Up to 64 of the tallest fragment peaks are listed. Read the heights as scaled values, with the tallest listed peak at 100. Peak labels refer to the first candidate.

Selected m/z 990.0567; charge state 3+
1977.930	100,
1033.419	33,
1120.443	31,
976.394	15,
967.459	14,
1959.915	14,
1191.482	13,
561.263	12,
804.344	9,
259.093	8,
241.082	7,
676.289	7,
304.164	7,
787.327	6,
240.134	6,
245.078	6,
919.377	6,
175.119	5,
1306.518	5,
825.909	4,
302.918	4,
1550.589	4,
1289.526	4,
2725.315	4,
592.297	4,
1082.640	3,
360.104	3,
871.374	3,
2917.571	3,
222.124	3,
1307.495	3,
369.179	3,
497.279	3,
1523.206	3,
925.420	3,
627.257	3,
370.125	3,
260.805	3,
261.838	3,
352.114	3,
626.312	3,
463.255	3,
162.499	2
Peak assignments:
1033.419,y9
1120.443,y10
976.394,y8
1191.482,y11
561.263,y4
804.344,y6
259.093,int. EE
241.082,int. EE-18
676.289,y5
304.164,y2
787.327,y6-17
240.134,b2-18
245.078,int. ED
919.377,y7
175.119,y1
1306.518,y12
1550.589,y14
1289.526,b10
360.104,int. DED
369.179,b3-18
497.279,b4-18
626.312,b5-18
Proposed peptide: EKEKEEEEEEEDEDASGGDQDQEER (prob. 99%)
Elemental formula: C114H174N32O61; Cleavages seen: 13 of 24; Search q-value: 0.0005

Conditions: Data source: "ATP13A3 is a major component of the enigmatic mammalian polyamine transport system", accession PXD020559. The sample originates from Cricetulus griseus. Conditions of this sample: strain: CHO cells; material: cells; extract: membrane fraction. Protein digestion was performed with trypsin. The mass spectrometer was Q Exactive HF. Peaks come from MaxQuant's processed lists, in which most multiply charged fragments are given as 1+.